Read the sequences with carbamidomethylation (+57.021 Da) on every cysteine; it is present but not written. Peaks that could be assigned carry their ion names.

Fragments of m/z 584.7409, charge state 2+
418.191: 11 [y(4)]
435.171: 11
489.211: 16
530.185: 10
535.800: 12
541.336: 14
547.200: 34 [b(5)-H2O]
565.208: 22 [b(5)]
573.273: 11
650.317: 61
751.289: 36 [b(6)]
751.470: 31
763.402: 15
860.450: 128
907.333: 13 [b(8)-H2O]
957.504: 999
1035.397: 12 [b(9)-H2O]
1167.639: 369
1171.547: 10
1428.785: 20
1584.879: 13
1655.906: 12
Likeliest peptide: SNMTMWSSQP [60%]; or another sequence or form [40%]
Measured neutral mass: 1167.467 Da

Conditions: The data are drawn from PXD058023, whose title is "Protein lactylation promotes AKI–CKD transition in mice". The sample material stems from Mus musculus. Conditions of this sample: material: kidney. The digest was prepared with trypsin. Instrument for these spectra: timsTOF Pro. These are deconvoluted peaks, so an ion of higher charge, the precursor included, can appear at its 1+ m/z.